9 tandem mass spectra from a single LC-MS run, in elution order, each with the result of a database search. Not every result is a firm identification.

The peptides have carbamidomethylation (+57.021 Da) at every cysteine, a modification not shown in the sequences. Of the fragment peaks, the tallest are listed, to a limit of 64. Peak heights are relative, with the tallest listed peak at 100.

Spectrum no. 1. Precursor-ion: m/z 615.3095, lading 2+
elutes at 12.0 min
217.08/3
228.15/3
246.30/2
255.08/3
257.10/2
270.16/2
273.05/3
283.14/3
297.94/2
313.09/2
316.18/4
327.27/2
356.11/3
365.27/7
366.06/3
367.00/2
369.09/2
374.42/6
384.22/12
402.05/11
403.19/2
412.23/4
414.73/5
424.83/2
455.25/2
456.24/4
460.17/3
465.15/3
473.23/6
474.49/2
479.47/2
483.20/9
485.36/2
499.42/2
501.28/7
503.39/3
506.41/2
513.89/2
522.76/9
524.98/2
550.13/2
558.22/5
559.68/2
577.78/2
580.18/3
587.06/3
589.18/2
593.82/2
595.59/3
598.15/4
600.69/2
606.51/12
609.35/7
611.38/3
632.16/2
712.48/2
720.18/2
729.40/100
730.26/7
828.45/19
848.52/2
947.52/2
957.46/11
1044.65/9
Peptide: GGASEVPEEKAR (prob. 99%)
Annotation: y2-H2O (228.15), b4-H2O (255.08), b4 (273.05), y6²⁺ (365.27), b5-H2O (384.22), b5 (402.05), b5 iso1 (403.19), y7²⁺ (414.73), a6 (473.23), b6-H2O (483.20), b6 (501.28), y4 (503.39), y9²⁺ (522.76), b7-H2O (580.18), b7 (598.15), precursor-H2O²⁺ (606.51), y6 (729.40), y6 iso1 (730.26), y7 (828.45), y8 (957.46), y9 (1044.65)

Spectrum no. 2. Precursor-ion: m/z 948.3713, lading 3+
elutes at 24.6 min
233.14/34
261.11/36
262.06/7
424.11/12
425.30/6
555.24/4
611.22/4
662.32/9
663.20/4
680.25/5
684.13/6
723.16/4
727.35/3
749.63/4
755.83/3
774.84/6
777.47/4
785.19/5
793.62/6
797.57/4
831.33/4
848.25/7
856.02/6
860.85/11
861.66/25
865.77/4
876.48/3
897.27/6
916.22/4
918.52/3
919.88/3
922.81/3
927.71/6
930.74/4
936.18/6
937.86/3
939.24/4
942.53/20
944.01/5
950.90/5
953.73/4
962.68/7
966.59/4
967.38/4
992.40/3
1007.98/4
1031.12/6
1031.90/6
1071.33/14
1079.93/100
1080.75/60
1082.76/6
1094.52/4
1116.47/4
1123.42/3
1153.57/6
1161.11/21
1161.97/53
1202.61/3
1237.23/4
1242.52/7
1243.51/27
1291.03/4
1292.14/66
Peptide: MEPYYPEFRACCCDNADNCNVR with an M+2 precursor (prob. 99%)
Annotation: a2 (233.14), b2 (261.11), y5 (662.32), y5 iso1 (663.20), y6 (777.47), y7-NH3 (831.33), y7 (848.25), y15²⁺ (966.59), y16²⁺ (1031.12), y17-NH3²⁺ (1071.33), y18²⁺ (1161.11), y19²⁺ (1242.52), y20²⁺ (1291.03)

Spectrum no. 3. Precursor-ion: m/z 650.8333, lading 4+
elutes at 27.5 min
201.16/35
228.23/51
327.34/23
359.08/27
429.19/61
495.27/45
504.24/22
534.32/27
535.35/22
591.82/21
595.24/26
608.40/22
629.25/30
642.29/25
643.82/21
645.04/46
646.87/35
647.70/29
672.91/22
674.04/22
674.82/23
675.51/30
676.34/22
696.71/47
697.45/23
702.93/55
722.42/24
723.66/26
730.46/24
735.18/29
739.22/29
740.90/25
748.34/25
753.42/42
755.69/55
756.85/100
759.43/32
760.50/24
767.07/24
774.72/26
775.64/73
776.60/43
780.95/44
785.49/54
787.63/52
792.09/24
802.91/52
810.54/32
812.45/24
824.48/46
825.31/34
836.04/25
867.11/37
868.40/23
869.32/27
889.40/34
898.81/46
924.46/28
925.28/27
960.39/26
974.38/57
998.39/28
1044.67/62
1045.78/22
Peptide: VVNVTPAAAEVSLMEYDEKKYSR with an M+1 precursor (prob. 98%)
Annotation: b5-H2O (495.27), y10²⁺ (674.82), y18³⁺ (696.71), b15²⁺ (756.85), y6 (810.54), y13²⁺ (824.48), y14²⁺ (889.40), y15²⁺ or a10 (924.46), y16²⁺ or b18²⁺ (960.39)

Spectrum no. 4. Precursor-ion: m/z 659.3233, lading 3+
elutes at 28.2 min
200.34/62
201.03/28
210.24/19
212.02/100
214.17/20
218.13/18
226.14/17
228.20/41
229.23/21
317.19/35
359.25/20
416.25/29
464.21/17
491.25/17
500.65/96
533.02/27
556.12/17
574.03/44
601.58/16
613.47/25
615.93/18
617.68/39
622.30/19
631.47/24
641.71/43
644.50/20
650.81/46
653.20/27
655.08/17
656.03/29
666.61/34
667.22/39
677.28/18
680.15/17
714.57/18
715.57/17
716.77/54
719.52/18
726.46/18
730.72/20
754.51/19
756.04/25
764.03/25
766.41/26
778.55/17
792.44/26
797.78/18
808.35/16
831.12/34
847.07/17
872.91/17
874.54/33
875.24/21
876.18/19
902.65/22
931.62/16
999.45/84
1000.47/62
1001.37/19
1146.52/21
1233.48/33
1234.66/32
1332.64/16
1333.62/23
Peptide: NIGCVVVSFPATHMTEGR with an M+1 precursor (prob. 95%)
Annotation: b2 (228.20), y7²⁺ (416.25), y9²⁺ (500.65), y10²⁺ (574.03), y11²⁺ (617.68), precursor-H2O³⁺ (653.20), y12²⁺ (667.22), y13²⁺ (716.77), b15²⁺ (808.35), y7 (831.12), b16²⁺ (872.91), y16²⁺ (874.54), y9 (999.45), y9 iso1 (1000.47), y10 (1146.52), y11 (1233.48), y11 iso1 (1234.66), y12 (1332.64)

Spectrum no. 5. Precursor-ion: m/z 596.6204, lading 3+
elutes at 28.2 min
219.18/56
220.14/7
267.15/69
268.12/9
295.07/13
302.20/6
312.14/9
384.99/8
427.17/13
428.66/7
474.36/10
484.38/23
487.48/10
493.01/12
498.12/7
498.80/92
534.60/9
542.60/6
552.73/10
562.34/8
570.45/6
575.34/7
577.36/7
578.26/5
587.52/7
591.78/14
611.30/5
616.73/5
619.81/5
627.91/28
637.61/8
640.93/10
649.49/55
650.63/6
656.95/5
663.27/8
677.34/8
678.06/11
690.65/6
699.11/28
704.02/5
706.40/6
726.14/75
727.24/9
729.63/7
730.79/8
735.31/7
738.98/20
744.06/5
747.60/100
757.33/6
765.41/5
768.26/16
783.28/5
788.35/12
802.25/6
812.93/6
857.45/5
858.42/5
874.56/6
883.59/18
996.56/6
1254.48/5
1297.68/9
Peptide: YMPVDDALDMYK(+43.01)KR (prob. 50%); alternatively YMPVDDALDMYKK(+43.01)R (prob. 40%)
The doubt is over which residue is modified.
Annotation, assuming the first: a2 (267.15), b2 (295.07), y3 (474.36), y7²⁺ or y12³⁺ (498.80), y8²⁺ (534.60), y9²⁺ (591.78), y4 (637.61), y10²⁺ (649.49), y11²⁺ (699.11), y12²⁺ (747.60), y5 (768.26), y13²⁺ (812.93), y6 (883.59), y7 (996.56), y10 (1297.68)

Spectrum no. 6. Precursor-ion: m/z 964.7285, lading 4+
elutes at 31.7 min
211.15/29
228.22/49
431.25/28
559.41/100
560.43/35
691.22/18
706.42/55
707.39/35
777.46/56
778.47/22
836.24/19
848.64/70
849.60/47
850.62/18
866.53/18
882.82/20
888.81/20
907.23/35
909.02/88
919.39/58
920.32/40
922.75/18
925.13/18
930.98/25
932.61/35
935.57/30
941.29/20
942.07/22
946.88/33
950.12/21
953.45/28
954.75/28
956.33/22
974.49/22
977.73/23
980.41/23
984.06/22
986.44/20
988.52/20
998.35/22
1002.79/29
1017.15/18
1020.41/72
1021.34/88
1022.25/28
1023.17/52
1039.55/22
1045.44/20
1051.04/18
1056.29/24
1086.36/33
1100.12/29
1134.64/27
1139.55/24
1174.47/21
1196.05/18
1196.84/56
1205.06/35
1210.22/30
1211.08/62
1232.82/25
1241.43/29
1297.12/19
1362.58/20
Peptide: VQSNMGAK(+43.01)NHGVIMADANKEQTLNQLTAAAFGAAGQR (prob. 20%); alternatively VQSNMGAKNHGVIMADANK(+43.01)EQTLNQLTAAAFGAAGQR (prob. 15%)
The doubt is over which residue is modified.
Annotation, assuming the first: b2-NH3 (211.15), b2 (228.22), y4 (431.25), y6 (559.41), y6 iso1 (560.43), y7 (706.42), y8 (777.46), y8 iso1 (778.47), y9 (848.64), y9 iso1 (849.60), y10 (919.39), y10 iso1 (920.32), b18-H2O²⁺ (932.61), y19²⁺ (988.52), y11 (1020.41), y20²⁺ (1045.44), b30³⁺ or y30-H2O³⁺ (1051.04), a11 (1139.55), b23²⁺ (1241.43), b25²⁺ or b13-NH3 (1362.58)

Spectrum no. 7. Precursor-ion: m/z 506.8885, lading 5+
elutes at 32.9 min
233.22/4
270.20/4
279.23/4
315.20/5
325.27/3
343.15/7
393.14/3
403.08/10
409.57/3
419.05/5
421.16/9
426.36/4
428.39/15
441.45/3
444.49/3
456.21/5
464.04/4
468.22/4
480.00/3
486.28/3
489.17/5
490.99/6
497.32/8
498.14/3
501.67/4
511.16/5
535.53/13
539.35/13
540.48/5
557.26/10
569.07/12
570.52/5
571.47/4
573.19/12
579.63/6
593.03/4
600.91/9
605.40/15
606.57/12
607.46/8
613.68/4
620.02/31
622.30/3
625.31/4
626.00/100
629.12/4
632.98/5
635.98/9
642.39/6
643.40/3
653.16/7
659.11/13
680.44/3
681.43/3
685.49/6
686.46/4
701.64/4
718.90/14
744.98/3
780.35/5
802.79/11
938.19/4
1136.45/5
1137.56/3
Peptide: LGN(+0.98)GLTVGTIDSHKPIAHLVLAFR (prob. 95%)
Annotation: b4 (343.15), y3 (393.14), y7²⁺ or a5 (428.39), b5 (456.21), y14³⁺ (535.53), b6-H2O (539.35), b6-H2O iso1 (540.48), b6 (557.26), y10²⁺ (569.07), y15³⁺ (573.19), y16-H2O³⁺ (600.91), y5 (605.40), y17-H2O³⁺ (620.02), y17³⁺ (626.00), y18³⁺ (659.11), y13²⁺ (744.98), y14²⁺ or b16²⁺ (802.79), y17²⁺ (938.19)

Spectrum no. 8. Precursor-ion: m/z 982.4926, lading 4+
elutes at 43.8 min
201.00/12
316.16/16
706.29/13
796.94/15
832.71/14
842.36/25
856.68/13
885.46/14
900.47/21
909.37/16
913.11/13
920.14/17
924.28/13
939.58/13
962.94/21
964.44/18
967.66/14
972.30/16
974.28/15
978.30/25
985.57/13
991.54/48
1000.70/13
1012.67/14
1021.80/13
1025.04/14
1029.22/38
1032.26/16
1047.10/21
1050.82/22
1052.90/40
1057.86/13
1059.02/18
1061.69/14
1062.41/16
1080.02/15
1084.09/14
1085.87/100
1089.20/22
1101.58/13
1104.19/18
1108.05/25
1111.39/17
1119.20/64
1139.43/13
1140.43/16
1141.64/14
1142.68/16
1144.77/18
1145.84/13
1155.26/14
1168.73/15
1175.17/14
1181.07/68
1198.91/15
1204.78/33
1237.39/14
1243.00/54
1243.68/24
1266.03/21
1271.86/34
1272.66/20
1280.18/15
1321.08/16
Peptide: ISDAGEVVAIARNTEGETISTATLDIFQNDDFRQTK with an M+1 precursor (prob. 65%)
Annotation: b2 (201.00), b3 (316.16), b9 (842.36), y7 (909.37), b19²⁺ (964.44), y25³⁺ (967.66), y26³⁺ (991.54), y17²⁺ (1000.70), y27³⁺ (1029.22), y28³⁺ (1052.90), y29³⁺ (1085.87), y19²⁺ (1108.05), y32³⁺ (1181.07), y34³⁺ (1243.00), y35³⁺ (1271.86)

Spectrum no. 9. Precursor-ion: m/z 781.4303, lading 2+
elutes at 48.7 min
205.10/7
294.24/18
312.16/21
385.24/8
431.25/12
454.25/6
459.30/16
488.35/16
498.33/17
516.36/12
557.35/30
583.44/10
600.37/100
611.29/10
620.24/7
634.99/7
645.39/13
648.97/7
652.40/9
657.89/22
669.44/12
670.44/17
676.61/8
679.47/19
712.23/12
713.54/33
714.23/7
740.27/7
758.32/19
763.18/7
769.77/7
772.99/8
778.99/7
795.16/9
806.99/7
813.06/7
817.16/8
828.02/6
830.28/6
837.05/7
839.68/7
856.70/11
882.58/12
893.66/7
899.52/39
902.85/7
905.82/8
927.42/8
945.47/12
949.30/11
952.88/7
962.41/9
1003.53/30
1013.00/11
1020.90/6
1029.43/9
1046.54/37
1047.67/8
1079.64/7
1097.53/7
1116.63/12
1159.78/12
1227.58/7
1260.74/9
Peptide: GFPTLFWLPK(+43.01)NAK (prob. 80%); alternatively GFPTLFWLPKNAK(+43.01) (prob. 10%)
The doubt is over which residue is modified.
Annotation, assuming the first: b2 (205.10), b4-H2O (385.24), a5 (488.35), b5-H2O (498.33), b5 (516.36), y5-NH3 (583.44), y5 (600.37), b6-H2O (645.39), y11-H2O²⁺ (670.44), y11²⁺ (679.47), y6 (713.54), y7-NH3 (882.58), y7 (899.52), b8 (962.41), y8 (1046.54), y8 iso1 (1047.67), y9 (1159.78), y10 (1260.74)

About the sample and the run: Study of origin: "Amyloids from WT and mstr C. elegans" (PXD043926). This sample is of Caenorhabditis elegans origin. Sample details: strain: N2; genotype: wild type; material: whole worms; time: young adult; extract: amyloid enrichment (water-recovered, NaCl-precipitated insoluble fraction). The enzyme used for digestion was trypsin. How were the spectra acquired? On Orbitrap Fusion Lumos, using HCD. Fragment tolerance: 0.5 m/z.